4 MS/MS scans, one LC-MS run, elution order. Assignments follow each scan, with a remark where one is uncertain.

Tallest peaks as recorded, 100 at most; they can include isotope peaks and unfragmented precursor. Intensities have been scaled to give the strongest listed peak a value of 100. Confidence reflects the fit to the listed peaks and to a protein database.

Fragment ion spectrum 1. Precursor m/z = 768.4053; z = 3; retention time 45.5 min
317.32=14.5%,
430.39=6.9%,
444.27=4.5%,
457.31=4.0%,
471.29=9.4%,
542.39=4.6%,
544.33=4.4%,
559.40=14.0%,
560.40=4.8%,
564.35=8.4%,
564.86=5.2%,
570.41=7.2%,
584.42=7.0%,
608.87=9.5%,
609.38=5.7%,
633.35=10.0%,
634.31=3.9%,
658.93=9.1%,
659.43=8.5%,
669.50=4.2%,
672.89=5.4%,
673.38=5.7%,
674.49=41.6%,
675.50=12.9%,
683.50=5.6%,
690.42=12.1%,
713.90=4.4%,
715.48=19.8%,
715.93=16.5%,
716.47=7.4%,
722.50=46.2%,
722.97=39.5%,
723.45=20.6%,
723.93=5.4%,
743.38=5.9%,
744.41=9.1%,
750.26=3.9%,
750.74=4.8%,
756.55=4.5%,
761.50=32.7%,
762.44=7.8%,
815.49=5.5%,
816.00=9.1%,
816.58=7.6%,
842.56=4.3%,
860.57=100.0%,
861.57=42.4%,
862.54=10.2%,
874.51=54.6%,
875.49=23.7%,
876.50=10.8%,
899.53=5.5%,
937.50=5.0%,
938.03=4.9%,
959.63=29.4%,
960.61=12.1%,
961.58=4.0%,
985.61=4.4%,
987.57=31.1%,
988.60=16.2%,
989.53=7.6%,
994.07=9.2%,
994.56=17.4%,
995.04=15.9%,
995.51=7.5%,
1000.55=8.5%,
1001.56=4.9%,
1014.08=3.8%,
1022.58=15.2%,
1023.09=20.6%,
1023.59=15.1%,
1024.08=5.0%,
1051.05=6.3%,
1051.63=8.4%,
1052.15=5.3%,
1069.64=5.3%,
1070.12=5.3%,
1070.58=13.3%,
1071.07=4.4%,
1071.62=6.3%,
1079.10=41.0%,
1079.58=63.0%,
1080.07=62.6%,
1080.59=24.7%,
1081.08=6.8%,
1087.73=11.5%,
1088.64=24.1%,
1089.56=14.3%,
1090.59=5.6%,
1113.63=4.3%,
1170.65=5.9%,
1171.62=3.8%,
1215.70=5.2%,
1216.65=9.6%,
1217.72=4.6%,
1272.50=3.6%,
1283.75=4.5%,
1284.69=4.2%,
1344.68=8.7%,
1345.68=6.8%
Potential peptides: {"AMLQDMAILTGAQVVSDELGLK": "near certain"}
Calculated mass: 2302.1913 Da
Share of listed intensity explained: 55%
Bond coverage: 16 of 21
From protein: Chaperonin GroEL (groEL, B7GPR8)
Matched peaks: 860.57 (y8); 874.51 (b8); 722.50 (b14^2); 861.57 (y8+i); 674.49 (y6); 1079.10 (b21^2); 761.50 (y7); 987.57 (b9); 959.63 (y9); 1088.64 (b10); 875.49 (b8+i); 715.48 (y14^2); 988.60 (b9+i); 1022.58 (b20^2); 317.32 (y3); 1089.56 (b10+i); 559.40 (y5); 675.50 (y6+i); 960.61 (y9+i); 690.42 (b6); 1087.73 (y10); 1216.65 (b12); 994.07 (b19^2); 744.41 (b7-NH3 or y7-NH3); 658.93 (y13^2); 1344.68 (b13); 564.35 (b11-H2O^2); 762.44 (y7+i); 430.39 (y4); 1345.68 (b13+i); 1051.05 (y20^2); 815.49 (b16^2); 672.89 (b13^2); 1069.64 (y10-H2O); 1215.70 (y12); 937.50 (b18^2); 560.40 (y5+i); 1217.72 (b12+i); 444.27 (b4); 842.56 (y8-H2O)

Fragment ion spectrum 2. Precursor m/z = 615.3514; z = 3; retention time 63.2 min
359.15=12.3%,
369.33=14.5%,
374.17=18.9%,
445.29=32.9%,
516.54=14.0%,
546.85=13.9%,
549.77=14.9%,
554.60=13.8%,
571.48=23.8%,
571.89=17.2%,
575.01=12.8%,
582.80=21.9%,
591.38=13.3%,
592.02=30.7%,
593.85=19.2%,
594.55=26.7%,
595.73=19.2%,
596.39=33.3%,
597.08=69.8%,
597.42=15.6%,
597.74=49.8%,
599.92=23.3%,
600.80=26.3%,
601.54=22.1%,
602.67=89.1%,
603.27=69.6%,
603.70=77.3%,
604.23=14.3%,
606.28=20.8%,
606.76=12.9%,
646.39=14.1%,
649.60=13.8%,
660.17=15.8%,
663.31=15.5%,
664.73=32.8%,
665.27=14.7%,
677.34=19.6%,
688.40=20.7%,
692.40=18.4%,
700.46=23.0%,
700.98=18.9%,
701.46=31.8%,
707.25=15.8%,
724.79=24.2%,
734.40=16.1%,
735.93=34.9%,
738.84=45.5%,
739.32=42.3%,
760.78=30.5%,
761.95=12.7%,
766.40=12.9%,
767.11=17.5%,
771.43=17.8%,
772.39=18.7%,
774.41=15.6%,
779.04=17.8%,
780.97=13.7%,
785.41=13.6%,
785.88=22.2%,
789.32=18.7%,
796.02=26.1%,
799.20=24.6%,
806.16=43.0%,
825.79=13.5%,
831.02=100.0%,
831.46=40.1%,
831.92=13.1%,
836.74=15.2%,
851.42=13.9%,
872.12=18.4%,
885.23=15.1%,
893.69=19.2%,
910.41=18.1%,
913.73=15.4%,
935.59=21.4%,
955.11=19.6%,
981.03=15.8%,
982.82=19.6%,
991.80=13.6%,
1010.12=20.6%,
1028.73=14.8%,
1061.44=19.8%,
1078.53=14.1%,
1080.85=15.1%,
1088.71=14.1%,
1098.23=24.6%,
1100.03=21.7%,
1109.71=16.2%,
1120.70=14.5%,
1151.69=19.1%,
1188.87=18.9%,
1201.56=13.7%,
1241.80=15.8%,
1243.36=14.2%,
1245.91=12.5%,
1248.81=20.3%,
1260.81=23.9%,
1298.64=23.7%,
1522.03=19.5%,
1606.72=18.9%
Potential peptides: {"LAVIGAGAVGSTLAFAAAQR": "very likely"}
Calculated mass: 1843.0316 Da
Share of listed intensity explained: 11%
Bond coverage: 8 of 19
Matched peaks: 735.93 (b17^2); 596.39 (y12^2); 445.29 (y4); 664.73 (b15^2); 700.46 (b16^2); 374.17 (y3); 771.43 (b18^2); 734.40 (y7); 663.31 (y6); 546.85 (y11^2 or b13-H2O^2); 780.97 (y17^2); 591.38 (b14^2)

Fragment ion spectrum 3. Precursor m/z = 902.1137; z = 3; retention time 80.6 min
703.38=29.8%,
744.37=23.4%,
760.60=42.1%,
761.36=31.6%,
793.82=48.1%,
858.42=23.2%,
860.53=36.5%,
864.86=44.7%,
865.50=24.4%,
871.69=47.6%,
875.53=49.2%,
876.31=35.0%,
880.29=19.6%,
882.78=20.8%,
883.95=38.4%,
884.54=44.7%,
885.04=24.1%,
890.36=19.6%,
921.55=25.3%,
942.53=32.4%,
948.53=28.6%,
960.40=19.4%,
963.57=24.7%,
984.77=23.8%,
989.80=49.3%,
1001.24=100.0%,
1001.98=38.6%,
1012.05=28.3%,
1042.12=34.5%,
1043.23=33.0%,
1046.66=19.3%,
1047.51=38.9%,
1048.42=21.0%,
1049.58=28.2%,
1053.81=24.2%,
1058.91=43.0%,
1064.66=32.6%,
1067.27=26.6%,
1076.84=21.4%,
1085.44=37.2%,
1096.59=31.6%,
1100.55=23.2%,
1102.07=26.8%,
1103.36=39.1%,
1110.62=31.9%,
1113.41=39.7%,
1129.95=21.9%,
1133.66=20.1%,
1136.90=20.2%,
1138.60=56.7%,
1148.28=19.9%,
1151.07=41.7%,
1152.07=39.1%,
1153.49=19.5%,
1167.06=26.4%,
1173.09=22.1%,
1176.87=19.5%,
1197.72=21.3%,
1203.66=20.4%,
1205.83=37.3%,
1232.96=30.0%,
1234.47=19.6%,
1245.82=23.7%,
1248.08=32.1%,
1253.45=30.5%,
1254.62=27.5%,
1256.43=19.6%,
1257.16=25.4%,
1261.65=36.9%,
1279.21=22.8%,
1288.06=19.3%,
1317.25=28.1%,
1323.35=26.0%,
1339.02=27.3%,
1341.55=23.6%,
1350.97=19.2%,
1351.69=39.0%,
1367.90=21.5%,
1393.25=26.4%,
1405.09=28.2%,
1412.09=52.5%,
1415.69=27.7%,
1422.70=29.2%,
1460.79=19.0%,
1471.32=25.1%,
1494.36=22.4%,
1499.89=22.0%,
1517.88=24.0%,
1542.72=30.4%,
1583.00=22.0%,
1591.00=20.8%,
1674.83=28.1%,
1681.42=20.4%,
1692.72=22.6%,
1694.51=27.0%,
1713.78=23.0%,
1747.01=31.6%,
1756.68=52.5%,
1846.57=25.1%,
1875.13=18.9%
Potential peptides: no peptide assigned

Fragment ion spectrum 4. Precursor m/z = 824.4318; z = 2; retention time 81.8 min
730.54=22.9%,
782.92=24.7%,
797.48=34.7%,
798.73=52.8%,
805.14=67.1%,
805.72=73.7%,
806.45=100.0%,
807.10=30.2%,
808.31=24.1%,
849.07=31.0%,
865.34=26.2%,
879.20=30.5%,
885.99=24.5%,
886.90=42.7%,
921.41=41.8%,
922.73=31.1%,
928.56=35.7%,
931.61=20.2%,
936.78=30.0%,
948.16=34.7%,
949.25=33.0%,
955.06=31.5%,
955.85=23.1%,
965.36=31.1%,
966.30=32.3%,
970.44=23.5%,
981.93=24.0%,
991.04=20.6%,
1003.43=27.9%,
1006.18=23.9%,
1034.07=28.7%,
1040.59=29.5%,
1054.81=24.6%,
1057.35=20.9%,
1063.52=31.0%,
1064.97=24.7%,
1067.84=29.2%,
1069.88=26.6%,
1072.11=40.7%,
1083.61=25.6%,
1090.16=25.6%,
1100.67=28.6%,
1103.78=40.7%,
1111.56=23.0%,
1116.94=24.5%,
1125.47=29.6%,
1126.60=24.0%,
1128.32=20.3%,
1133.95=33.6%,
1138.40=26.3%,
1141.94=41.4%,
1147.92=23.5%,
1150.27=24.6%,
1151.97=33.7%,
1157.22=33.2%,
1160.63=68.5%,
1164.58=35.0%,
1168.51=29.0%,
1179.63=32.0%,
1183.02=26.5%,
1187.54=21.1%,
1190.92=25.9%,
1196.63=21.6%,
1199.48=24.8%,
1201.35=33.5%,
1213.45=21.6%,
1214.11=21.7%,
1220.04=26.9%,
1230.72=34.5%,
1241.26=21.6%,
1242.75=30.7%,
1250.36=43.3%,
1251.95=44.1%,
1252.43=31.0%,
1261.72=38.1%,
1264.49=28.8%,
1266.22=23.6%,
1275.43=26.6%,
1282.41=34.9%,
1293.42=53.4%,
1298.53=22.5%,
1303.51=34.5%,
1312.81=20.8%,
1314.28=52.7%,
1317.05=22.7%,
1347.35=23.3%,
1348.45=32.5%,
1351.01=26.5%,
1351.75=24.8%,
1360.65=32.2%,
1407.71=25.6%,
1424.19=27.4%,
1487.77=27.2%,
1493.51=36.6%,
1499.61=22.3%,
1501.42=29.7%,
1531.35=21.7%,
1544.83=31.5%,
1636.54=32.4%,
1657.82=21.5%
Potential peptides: unidentified

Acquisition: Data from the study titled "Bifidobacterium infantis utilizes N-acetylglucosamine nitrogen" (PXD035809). Species in the dataset: Bifidobacterium longum subsp. infantis and Bifidobacterium longum subsp. infantis ATCC 15697 = JCM 1222 = DSM 20088. The digestion used trypsin. Instrument = Orbitrap Fusion. MS2 resolution: low (0.5 m/z tolerance).